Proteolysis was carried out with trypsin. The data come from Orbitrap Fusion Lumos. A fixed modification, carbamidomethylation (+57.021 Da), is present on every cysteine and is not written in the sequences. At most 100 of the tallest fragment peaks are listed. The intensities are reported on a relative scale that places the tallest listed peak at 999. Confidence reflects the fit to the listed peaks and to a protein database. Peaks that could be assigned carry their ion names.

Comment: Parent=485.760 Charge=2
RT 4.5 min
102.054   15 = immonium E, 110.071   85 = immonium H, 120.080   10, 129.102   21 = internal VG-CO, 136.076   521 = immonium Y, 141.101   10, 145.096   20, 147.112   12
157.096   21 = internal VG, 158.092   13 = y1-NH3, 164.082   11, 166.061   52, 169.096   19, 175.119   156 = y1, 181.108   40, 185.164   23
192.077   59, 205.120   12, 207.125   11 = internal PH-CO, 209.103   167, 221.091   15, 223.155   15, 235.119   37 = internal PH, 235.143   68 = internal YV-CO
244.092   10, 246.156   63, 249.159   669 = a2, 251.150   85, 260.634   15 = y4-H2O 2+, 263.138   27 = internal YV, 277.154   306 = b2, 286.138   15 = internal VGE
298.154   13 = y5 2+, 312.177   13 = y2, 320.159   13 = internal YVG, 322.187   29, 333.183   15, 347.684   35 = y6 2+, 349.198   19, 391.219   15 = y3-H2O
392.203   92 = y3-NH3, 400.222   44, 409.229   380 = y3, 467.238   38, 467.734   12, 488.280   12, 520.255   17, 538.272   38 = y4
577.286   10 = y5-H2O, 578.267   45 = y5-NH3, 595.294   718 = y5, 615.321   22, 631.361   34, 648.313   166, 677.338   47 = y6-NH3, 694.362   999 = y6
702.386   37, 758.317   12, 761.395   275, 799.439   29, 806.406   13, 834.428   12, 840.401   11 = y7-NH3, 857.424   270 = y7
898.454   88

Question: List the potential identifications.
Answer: LYVGEPHR (prob. 99%)